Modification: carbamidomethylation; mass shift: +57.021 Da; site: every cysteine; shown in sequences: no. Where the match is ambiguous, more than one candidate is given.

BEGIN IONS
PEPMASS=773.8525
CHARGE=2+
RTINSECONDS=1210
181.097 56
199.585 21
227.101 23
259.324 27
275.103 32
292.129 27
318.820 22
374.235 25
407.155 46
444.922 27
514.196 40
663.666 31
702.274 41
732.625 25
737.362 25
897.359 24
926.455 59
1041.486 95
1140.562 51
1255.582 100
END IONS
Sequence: YQDVDSETFVSTR
Confidence: probable
Precursor error: -2.8 ppm
Matched intensity: 51%
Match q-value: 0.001
Residues whose order the peaks leave open: Y1-Q2, S6-R13
Peak assignments: 275.103 is b2-NH3 | 292.129 is b2 | 407.155 is b3 | 926.455 is y8 | 1041.486 is y9 | 1140.562 is y10 | 1255.582 is y11

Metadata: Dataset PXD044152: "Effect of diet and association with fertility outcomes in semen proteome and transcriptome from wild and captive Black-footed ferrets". The analysed material came from Mustela nigripes. Recorded for this sample: material: semen (pooled by diet group); method: C18 nanoLC 60 min, Orbitrap Exploris 480, data-dependent acquisition. Digestion protease: trypsin.